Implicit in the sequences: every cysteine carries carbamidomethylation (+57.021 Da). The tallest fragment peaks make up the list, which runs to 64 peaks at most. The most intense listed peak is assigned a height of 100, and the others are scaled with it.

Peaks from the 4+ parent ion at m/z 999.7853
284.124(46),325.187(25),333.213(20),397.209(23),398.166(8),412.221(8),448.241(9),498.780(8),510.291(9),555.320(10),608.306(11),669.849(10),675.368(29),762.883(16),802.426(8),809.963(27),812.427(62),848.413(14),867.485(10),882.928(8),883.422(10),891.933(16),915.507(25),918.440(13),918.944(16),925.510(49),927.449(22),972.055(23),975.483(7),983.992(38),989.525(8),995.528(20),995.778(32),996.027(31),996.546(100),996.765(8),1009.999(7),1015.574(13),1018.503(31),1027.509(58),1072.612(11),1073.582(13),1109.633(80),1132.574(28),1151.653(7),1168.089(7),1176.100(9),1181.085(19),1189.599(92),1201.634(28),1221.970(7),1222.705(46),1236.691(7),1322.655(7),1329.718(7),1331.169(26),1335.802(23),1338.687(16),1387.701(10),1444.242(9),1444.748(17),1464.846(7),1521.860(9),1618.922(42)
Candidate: [+43.0058]-EVFNRLLGTQHGEGNSALSPLNPGELLIALHNIDSVK, 0.90
Intensity explained: 91% | Bonds covered: 24 of 36 | Protein's organism: Homo sapiens | Neutral mass: 3995.112 Da
Interpreted peaks:
284.124(46) (int PGE),325.187(25) (int PLN),333.213(20) (y3),397.209(23) (int PGEL),398.166(8) (int NPGE),412.221(8) (int SPLN),448.241(9) (y4),498.780(8) (y9^2),510.291(9) (int PGELL),555.320(10) (y10^2),608.306(11) (int PLNPGE),669.849(10) (b11^2),675.368(29) (y6),762.883(16) (b13^2),802.426(8) (b6),809.963(27) (y15^2),812.427(62) (y7),848.413(14) (b15^2),867.485(10) (?),882.928(8) (b16-H2O^2),883.422(10) (b16-NH3^2),891.933(16) (b16^2),915.507(25) (b7),918.440(13) (b17-H2O^2),918.944(16) (b17-NH3^2),925.510(49) (y8),927.449(22) (b17^2),972.055(23) (y18^2),975.483(7) (b18-NH3^2),983.992(38) (b18^2),989.525(8) (?),995.528(20) (precursor-NH3^4),995.778(32) (precursor-NH3^4 M+1),996.027(31) (precursor-NH3^4 M+2),996.546(100) (y9),996.765(8) (?),1009.999(7) (?),1015.574(13) (y19^2),1018.503(31) (b19-H2O^2),1027.509(58) (b19^2),1072.612(11) (?),1073.582(13) (b9),1109.633(80) (y10),1132.574(28) (b21^2),1151.653(7) (?),1168.089(7) (?),1176.100(9) (?),1181.085(19) (b22-NH3^2),1189.599(92) (b22^2),1201.634(28) (b10),1221.970(7) (b34^3),1222.705(46) (?),1236.691(7) (?),1322.655(7) (b25-NH3^2),1329.718(7) (y26^2),1331.169(26) (b25^2),1335.802(23) (y12),1338.687(16) (b11),1387.701(10) (b26^2),1444.242(9) (b27^2),1444.748(17) (b27^2 M+1),1464.846(7) (y13),1521.860(9) (y14),1618.922(42) (y15)

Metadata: The material is from Homo sapiens. Recorded for this sample: strain: U2OS; treatment: hydroxyurea; time: 24 h; extract: His10-SUMO-2 conjugate purification (denaturing). Protein cleavage by trypsin. Ion dissociation was performed by HCD.